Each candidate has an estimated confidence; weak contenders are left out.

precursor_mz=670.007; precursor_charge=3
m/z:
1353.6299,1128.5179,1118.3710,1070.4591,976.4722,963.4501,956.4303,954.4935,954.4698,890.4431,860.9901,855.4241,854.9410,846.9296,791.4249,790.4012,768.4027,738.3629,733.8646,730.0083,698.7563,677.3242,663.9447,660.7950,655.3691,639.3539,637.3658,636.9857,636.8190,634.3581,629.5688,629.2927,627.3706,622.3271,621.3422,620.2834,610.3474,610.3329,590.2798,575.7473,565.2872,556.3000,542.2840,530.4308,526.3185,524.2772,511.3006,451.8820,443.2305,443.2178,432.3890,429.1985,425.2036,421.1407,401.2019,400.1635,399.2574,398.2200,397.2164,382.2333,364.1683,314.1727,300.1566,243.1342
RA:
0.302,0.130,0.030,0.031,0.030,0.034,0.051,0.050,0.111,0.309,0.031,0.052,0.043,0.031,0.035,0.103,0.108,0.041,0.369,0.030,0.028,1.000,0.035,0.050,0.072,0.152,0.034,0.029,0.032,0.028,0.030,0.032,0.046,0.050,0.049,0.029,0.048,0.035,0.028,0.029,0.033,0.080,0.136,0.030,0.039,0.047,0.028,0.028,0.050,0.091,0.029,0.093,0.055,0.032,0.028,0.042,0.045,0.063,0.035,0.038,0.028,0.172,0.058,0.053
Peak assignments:
y3: 398.22
y4: 511.30
y5: 639.35
y6: 768.40
y7: 954.47
y8: 1128.52
y10: 1353.63
y10++: 677.32
y11++: 733.86
y12++: 790.40
y13++: 854.94
y14++: 890.44
y15+++: 636.99
b3: 300.16
b4: 429.20
b5: 542.28
b6: 655.37
y5-NH3: 622.33
y9-NH3++: 620.28
b5-H2O: 524.28
b6-H2O: 637.37
a4: 401.20
a6: 627.37
int EL: 243.13
int AEL: 314.17
int PQC(+71.04): 400.16
int EAEL: 443.22
Plausible peptides:
  VEAELLPQC(+71.04)WEQINHK	99%
Mods: propionamide on C9; Formula: C89H138N24O27S; Intensity explained: 73%; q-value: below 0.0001; Protein: RAB11-binding protein RELCH (RELCH, Q9P260); Location: 597-612

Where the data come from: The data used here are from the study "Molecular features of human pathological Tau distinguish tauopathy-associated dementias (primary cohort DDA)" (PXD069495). The sample analysed here came from Homo sapiens. Recorded for this sample: material: cerebral cortex; clinical group: chronic traumatic encephalopathy; extract: sarkosyl-insoluble fraction. The digestion used trypsin. MS used: timsTOF Pro.